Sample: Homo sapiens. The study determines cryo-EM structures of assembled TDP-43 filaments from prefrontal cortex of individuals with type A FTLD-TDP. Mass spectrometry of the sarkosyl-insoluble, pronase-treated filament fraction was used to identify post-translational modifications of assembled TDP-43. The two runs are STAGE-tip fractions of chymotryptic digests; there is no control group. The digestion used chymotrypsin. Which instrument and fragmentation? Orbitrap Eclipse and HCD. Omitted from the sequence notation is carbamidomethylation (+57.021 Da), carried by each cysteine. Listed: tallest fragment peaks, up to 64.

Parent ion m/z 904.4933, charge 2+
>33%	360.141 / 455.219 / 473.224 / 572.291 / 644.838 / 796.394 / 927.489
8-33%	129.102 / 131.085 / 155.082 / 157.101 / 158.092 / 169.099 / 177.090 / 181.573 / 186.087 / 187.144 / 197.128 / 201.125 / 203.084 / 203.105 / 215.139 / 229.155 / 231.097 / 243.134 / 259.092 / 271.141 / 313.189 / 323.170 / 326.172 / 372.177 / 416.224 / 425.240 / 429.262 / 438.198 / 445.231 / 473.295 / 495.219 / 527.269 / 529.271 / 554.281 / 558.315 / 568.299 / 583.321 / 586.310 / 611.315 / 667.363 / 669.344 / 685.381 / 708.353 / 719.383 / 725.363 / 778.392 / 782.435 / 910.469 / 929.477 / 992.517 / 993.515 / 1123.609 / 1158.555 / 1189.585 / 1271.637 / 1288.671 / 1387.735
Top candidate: ITEELVPVPGSVNGVNAL [fairly high, 90%]
Modifications: none
Chemical formula: C80H134N20O27
Calculated mass: 1806.9727 Da
Share of listed intensity explained: 41%
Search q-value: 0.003
Protein's organism: Homo sapiens
Residues whose order the peaks leave open: I1-T2, P9-L18
Fragment assignments: [(927.489, "y_10"), (1123.609, "y_12"), (215.139, "b_2"), (473.224, "b_4"), (586.310, "b_5"), (685.381, "b_6"), (782.435, "b_7"), (910.469, "y_10-NH3"), (197.128, "b_2-H2O"), (326.172, "b_3-H2O"), (455.219, "b_4-H2O"), (568.299, "b_5-H2O"), (667.363, "b_6-H2O"), (187.144, "a_2"), (445.231, "a_4"), (558.315, "a_5"), (271.141, "int(VNG)"), (360.141, "int(TEE)"), (372.177, "int(EEL)")]